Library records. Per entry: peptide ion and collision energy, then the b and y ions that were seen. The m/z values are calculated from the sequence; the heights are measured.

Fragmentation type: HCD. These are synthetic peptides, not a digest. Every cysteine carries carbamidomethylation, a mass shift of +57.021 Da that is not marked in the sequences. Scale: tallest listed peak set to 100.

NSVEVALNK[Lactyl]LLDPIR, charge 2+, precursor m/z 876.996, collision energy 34
175.119[13%] [y1]
202.082[17%] [b2]
288.203[1%] [y2]
301.151[25%] [b3]
385.256[100%] [y3]
430.193[20%] [b4]
500.283[21%] [y4]
529.262[5%] [b5]
600.299[4%] [b6]
613.367[11%] [y5]
713.383[1%] [b7]
726.451[15%] [y6]
827.426[1%] [b8]
926.567[14%] [y7]
1027.542[4%] [b9]
1040.610[35%] [y8]
1140.626[1%] [b10]
1153.694[34%] [y9]
1224.731[62%] [y10]
1323.799[29%] [y11]
1452.842[31%] [y12]
1551.911[4%] [y13]
1638.943[1%] [y14]

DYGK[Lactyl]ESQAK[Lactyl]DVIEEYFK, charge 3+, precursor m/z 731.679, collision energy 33
147.113[32%] [y1]
279.098[28%] [b2]
294.181[39%] [y2]
336.119[7%] [b3]
457.245[37%] [y3]
536.235[27%] [b4]
586.287[37%] [y4]
665.278[35%] [b5]
715.330[80%] [y5]
752.310[7%] [b6]
828.414[91%] [y6]
880.368[9%] [b7]
927.482[50%] [y7]
951.405[35%] [b8]
1042.509[100%] [y8]
1242.625[30%] [y9]
1313.662[24%] [y10]

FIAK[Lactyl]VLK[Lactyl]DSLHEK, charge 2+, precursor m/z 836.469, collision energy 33
147.113[15%] [y1]
261.160[61%] [b2]
276.155[8%] [y2]
332.197[10%] [b3]
413.214[34%] [y3]
526.298[10%] [y4]
532.313[24%] [b4]
613.330[32%] [y5]
631.381[17%] [b5]
706.393[13%] [y11++]
728.357[36%] [y6]
928.473[49%] [y7]
1041.557[100%] [y8]
1140.626[98%] [y9]
1340.742[28%] [y10]
1411.779[55%] [y11]

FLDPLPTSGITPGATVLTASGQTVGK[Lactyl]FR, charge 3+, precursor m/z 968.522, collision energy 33
175.119[28%] [y1]
261.160[8%] [b2]
322.187[26%] [y2]
376.187[21%] [b3]
473.239[16%] [b4]
522.303[13%] [y3]
579.325[52%] [y4]
586.324[30%] [b5]
678.393[26%] [y5]
683.376[2%] [b6]
779.441[31%] [y6]
784.424[7%] [b7]
871.456[8%] [b8]
881.478[2%] [y17++]
907.500[23%] [y7]
928.477[7%] [b9]
964.521[81%] [y8]
1041.562[18%] [b10]
1051.553[100%] [y9]
1122.590[58%] [y10]
1142.609[40%] [b11]
1223.638[81%] [y11]
1296.683[2%] [b13]
1336.722[44%] [y12]
1367.721[7%] [b14]
1435.790[6%] [y13]
1468.768[11%] [b15]
1536.838[4%] [y14]
1567.837[5%] [b16]
1761.949[7%] [y17]

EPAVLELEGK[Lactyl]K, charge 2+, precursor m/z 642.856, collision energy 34
147.113[7%] [y1]
227.103[6%] [b2]
298.140[4%] [b3]
347.229[11%] [y2]
397.208[3%] [b4]
404.250[34%] [y3]
444.755[1%] [y7++]
510.292[2%] [b5]
533.293[21%] [y4]
578.335[3%] [y10++]
639.335[1%] [b6]
646.377[38%] [y5]
775.420[57%] [y6]
888.504[100%] [y7]
987.572[15%] [y8]
1058.609[17%] [y9]

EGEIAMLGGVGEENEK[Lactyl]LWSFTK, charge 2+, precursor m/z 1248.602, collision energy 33
147.113[73%] [y1]
187.071[52%] [b2]
248.160[44%] [y2]
316.114[89%] [b3]
482.261[69%] [y4]
500.235[36%] [b5]
668.340[100%] [y5]
981.540[50%] [y7]
1224.626[40%] [y9]
1539.733[53%] [y12]
1752.844[46%] [y15]

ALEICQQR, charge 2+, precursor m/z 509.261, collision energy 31
175.119[23%] [y1]
185.128[88%] [b2]
296.137[10%] [y4++]
303.178[13%] [y2]
314.171[32%] [b3]
352.679[4%] [y5++]
427.255[1%] [b4]
431.236[19%] [y3]
473.742[2%] [y7++]
587.286[1%] [b5]
591.267[83%] [y4]
704.351[69%] [y5]
833.393[100%] [y6]
946.477[1%] [y7]